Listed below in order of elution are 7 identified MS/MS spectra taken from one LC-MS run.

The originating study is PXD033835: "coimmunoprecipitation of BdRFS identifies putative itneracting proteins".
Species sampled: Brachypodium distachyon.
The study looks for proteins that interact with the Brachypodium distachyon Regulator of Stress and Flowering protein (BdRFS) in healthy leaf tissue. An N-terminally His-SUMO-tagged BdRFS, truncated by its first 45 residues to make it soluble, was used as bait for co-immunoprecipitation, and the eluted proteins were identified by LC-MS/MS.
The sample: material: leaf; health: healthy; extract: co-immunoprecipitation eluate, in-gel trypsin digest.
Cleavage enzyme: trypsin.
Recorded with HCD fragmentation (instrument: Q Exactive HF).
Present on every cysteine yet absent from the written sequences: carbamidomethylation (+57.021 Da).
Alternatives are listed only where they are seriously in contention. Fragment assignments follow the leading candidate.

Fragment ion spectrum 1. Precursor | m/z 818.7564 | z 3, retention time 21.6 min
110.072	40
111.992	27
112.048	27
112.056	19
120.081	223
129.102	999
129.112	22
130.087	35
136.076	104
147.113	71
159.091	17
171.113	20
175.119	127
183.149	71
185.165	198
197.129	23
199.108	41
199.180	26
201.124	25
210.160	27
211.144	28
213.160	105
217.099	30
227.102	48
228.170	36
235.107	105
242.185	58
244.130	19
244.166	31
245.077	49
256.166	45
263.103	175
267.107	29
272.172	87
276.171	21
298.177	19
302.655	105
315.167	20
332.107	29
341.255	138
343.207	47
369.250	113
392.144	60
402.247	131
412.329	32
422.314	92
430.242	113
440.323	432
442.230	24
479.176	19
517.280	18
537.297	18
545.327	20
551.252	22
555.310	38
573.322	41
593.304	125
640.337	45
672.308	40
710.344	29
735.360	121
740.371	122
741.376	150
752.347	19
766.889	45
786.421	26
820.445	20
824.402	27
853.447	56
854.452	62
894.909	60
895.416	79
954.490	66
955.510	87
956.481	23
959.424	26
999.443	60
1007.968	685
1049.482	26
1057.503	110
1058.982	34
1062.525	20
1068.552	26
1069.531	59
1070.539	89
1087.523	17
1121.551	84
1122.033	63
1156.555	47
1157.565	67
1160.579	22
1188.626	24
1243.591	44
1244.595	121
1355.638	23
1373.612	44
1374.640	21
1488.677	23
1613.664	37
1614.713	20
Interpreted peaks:
y16++	1007.968
b4	440.323
imm F	120.081
a2	185.165
b3	341.255
y3	402.247
y1	175.119
y11++	735.360
y17++	1057.503
b2	213.160
imm Y	136.076
b4-H2O	422.314
y18++	1121.551
a4	412.329
y7-H2O++	442.230
y9-NH3	1160.579
imm R	129.112
Leading candidate: VIKVPEGFDYELYNRNDINR - probable, 90%
Backbone bonds with an ion: 6 of 19; Precursor neutral mass: 2453.247 Da; Stretches of unproven order: V1-I2, P5-D9, Y10-D17, I18-N19

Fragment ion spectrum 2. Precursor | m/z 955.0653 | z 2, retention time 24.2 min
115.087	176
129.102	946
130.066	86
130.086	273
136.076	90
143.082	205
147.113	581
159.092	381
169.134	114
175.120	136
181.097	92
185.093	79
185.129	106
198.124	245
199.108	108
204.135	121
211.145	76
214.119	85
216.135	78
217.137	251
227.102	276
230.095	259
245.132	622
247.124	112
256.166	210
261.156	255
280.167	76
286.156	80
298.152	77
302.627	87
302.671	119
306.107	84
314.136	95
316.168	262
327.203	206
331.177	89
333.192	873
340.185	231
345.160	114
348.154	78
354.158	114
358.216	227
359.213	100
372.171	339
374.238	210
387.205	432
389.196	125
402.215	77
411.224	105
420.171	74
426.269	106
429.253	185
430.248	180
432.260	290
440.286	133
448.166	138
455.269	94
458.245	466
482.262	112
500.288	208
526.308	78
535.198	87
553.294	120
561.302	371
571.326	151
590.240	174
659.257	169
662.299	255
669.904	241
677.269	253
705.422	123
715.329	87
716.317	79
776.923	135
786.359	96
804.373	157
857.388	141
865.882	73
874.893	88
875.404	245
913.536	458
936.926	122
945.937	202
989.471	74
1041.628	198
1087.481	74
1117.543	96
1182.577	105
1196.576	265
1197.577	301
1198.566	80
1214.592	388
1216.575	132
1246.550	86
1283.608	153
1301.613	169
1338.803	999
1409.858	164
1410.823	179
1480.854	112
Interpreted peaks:
y13	1338.803
y1-H2O	129.102
b2	245.132
y1	147.113
y9	913.536
int(MIAA)	387.205
y1-NH3	130.086
int(MIA)	316.168
y3	261.156
a2	217.137
y13++	669.904
b3	358.216
y4	374.238
int(IAA)	256.166
b5	500.288
int(IAAA)	327.203
y10	1041.628
b4	429.253
b6	571.326
y14++	705.422
y2	204.135
int(PTVK)	426.269
int(AAA)	214.119
Leading candidate: IMIAAAPTVKPVTLELGGK - confident, 99%
Backbone bonds with an ion: 11 of 18; Precursor neutral mass: 1908.116 Da; Stretches of unproven order: I1-M2, P7-V9, P11-E15

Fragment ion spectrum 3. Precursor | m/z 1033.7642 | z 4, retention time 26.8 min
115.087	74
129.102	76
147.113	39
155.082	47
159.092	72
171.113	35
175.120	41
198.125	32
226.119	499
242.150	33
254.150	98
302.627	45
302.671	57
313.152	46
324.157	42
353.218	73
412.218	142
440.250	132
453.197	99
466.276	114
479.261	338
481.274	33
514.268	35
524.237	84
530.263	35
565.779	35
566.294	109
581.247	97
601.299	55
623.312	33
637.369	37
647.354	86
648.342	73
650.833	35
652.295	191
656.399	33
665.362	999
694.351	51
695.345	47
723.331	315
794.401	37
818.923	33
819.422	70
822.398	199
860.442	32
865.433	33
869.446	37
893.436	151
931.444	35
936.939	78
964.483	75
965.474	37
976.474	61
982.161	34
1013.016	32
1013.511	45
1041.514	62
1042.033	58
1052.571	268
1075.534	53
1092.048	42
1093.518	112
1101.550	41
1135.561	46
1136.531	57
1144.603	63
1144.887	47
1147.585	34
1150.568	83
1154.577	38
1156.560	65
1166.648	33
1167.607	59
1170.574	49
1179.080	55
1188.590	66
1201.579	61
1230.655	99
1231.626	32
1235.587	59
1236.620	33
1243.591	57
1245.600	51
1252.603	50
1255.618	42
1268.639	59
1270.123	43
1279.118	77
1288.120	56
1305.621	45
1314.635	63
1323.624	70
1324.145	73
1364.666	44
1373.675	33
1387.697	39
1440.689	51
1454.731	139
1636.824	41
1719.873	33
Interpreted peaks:
b7	665.362
int(PQ)	226.119
int(PQPGV)	479.261
y9	1052.571
b4	412.218
y12	1454.731
y3	466.276
b6	566.294
int(PPEE)	453.197
int(PGV)	254.150
b7-H2O	647.354
int(PPEEA)	524.237
y10-NH3	1150.568
y23-H2O++	1279.118
y1-H2O	129.102
b7-NH3	648.342
imm W	159.092
y24++	1323.624
y14-NH3++	819.422
b12	1188.590
y33+++	1156.560
y24-H2O++	1314.635
y18-H2O++	1041.514
y11	1268.639
y10	1167.607
y22-H2O++	1243.591
y23++	1288.120
y21-H2O++	1179.080
b13	1245.600
y22++	1252.603
b12-H2O	1170.574
int(PG)	155.082
y20-H2O++	1135.561
int(SPQ)	313.152
y17-NH3++	1013.511
y25-NH3++	1364.666
int(PPE)	324.157
y19-H2O++	1092.048
y14-H2O	1636.824
b15	1387.697
y1	147.113
y15-H2O++	869.446
a7	637.369
int(AV)	171.113
y28+++	982.161
int(AAV)	242.150
y14-H2O++	818.923
y7-NH3	865.433
int(PQ-CO)	198.125
y17-H2O++	1013.016
Leading candidate: VSPQPGVPPEEAGAAVAAESSTGTWTTVWTDGLTSLDRYK - probable, 90%
Backbone bonds with an ion: 15 of 39; Precursor neutral mass: 4131.028 Da; Stretches of unproven order: V1-Q4, P5-G6, P8-A12, E19-V28, G32-D37, R38-Y39

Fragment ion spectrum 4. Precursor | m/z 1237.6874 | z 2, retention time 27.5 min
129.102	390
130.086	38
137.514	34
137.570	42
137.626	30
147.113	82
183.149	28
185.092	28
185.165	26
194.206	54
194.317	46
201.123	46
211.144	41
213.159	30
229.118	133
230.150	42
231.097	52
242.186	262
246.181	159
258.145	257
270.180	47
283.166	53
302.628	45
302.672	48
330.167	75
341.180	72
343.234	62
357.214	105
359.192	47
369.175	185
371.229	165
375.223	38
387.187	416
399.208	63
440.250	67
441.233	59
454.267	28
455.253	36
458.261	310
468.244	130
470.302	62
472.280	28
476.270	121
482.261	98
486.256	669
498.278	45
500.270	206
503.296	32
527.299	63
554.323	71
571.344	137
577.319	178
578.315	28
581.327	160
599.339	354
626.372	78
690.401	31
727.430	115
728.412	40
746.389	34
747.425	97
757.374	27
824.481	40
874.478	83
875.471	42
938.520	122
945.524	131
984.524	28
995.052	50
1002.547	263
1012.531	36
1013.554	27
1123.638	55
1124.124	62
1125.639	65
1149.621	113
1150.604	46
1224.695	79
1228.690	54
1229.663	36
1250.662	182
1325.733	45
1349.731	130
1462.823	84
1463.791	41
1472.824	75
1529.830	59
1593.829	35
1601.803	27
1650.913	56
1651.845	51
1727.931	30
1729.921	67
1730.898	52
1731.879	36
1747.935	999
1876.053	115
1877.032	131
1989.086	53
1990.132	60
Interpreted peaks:
y17	1747.935
b5	486.256
b4	387.187
y1-H2O	129.102
b6	599.339
y4-H2O	458.261
y10	1002.547
int(IK)	242.186
int(TGV)	258.145
b4-H2O	369.175
y12	1250.662
y5	577.319
int(TGVI)	371.229
b6-H2O	581.327
y2	246.181
a6	571.344
b2	229.118
y9	945.524
b5-H2O	468.244
y13	1349.731
y18++	938.520
y4	476.270
y18	1876.053
b7	727.430
y11	1149.621
y3-H2O	357.214
y7	747.425
y14	1462.823
y17++	874.478
y1	147.113
b12	1224.695
b14	1472.824
b3	330.167
y17-H2O	1729.921
b11	1125.639
int(PGMI)	399.208
b15	1529.830
y22++	1123.638
prec-H2O++	1228.690
y19	1989.086
y17-NH3	1730.898
int(ET)	231.097
y19++	995.052
int(GVI)	270.180
a4	359.192
a2	201.123
int(PGMIV)	498.278
b13	1325.733
b8	824.481
b14-NH3++	728.412
y1-NH3	130.086
y3	375.223
b10	1012.531
y15	1593.829
y6	690.401
b17	1727.931
int(VI)	213.159
y10-H2O	984.524
int(VI-CO)	185.165
Leading candidate: VETGVIKPGMIVTFGPTGLTTEVK - confident, 99%
Backbone bonds with an ion: 21 of 23; Precursor neutral mass: 2473.360 Da; Stretches of unproven order: V1-E2, P16-T17

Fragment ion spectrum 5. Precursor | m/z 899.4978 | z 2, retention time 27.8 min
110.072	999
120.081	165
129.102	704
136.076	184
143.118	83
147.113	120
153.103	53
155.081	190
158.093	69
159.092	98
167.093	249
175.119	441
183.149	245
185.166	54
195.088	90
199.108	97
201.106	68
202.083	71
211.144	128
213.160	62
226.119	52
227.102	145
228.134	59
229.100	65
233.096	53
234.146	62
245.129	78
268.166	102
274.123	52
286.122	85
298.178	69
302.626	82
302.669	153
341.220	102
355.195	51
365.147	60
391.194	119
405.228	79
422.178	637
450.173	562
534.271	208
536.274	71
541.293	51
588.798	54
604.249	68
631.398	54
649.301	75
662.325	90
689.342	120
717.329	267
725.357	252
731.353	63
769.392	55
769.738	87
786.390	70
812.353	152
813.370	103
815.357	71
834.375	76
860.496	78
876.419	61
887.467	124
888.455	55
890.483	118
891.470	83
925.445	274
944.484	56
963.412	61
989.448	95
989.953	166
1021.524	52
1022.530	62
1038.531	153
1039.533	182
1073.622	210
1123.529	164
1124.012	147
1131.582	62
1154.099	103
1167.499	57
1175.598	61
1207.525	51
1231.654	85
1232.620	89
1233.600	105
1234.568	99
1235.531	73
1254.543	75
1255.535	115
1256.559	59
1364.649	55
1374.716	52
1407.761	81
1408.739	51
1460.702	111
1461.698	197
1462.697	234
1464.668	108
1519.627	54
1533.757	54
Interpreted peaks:
y1	175.119
b7	725.357
y9	1073.622
b2	155.081
y3	391.194
prec-H2O++	890.483
b3	268.166
y1-NH3	158.093
y12	1374.716
Leading candidate: GPIREGDILTLLESER - probable, 90%
Backbone bonds with an ion: 6 of 15; Precursor neutral mass: 1796.981 Da; Stretches of unproven order: G1-P2, E5-D7, I8-E13, S14-E15

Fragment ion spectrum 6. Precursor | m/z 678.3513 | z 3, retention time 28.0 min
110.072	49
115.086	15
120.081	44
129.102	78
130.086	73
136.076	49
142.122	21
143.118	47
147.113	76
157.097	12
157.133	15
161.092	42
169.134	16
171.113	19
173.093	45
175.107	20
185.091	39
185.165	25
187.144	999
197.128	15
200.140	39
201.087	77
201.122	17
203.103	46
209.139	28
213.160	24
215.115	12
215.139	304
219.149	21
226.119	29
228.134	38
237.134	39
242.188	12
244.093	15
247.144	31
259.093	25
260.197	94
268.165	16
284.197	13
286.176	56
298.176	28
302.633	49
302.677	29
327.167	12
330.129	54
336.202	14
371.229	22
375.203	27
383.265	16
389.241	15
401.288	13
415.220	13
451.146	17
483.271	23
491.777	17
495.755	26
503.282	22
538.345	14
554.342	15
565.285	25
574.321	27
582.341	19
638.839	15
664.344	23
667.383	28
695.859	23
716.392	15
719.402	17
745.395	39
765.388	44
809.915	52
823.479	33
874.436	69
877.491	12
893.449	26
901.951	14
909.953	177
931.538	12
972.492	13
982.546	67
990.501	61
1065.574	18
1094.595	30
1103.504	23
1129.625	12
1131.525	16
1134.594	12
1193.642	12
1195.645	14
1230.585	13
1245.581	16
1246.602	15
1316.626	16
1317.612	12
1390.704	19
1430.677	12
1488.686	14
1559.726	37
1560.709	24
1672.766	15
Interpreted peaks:
a2	187.144
b2	215.139
y17++	909.953
y2	260.197
y1-H2O	129.102
int(AE)	201.087
y1	147.113
y1-NH3	130.086
y16++	874.436
b3	286.176
int(AEE)	330.129
y15++	809.915
int(AE-CO)	173.093
imm F	120.081
y14++	745.395
y5	574.321
int(EE)	259.093
y13++	695.859
y3-H2O	371.229
y4	503.282
y13	1390.704
b3-H2O	268.165
y12++	638.839
b2-H2O	197.128
int(NE)	244.093
y7	716.392
y3	389.241
b4	415.220
y10	1134.594
y2-H2O	242.188
Leading candidate: TLAEEVNAAFRDAAANELK - confident, 99%
Backbone bonds with an ion: 13 of 18; Precursor neutral mass: 2032.032 Da; Stretches of unproven order: T1-L2, F10-D12

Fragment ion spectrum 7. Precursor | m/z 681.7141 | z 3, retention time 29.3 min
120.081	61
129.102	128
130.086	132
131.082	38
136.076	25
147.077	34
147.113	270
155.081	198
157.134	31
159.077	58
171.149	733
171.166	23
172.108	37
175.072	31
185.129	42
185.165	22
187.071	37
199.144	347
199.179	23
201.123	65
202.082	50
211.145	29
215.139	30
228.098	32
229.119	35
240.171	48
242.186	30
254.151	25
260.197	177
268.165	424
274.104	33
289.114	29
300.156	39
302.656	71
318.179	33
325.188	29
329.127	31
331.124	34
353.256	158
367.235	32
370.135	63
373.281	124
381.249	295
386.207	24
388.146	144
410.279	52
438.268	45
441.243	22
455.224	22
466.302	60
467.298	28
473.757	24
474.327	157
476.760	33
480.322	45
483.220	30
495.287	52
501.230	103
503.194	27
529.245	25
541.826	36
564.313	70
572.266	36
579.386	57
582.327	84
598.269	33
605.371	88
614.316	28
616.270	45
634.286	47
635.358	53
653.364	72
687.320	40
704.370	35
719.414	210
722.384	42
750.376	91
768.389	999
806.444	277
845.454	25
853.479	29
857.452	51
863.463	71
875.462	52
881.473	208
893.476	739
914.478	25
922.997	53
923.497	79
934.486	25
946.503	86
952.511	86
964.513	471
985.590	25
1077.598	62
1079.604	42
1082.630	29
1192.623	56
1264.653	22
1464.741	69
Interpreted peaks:
y8	893.476
a2	171.149
y9	964.513
int(PGL)	268.165
b2	199.144
int(PGLL)	381.249
y7	806.444
y1	147.113
y6	719.414
int(PG)	155.081
y2	260.197
y4	474.327
y1-NH3	130.086
y1-H2O	129.102
y3	373.281
y5	605.371
y9-H2O	946.503
y19++ isotope	923.497
y15	1464.741
int(DL-CO)	201.123
y10	1077.598
b5	466.302
int(SA)	159.077
b6	579.386
y11	1192.623
y19++	922.997
y8-H2O	875.462
int(SN)	202.082
int(PGLLG)	438.268
b12	1079.604
int(LA)	185.129
int(ADL)	300.156
int(SA-CO)	131.082
int(AD)	187.071
int(DL)	229.119
int(GSAD)	331.124
int(SS-CO)	147.077
int(SAD)	274.104
int(VPGL)	367.235
int(SS)	175.072
int(LA-CO)	157.134
int(TL)	215.139
y2-H2O	242.186
int(SSN)	289.114
y19-NH3++	914.478
int(VPG)	254.151
y9-H2O++	473.757
Leading candidate: VVPGLLGGSADLASSNMTLLK - confident, 99%
Backbone bonds with an ion: 14 of 20; Precursor neutral mass: 2042.120 Da; Stretches of unproven order: P3-L5, G7-A10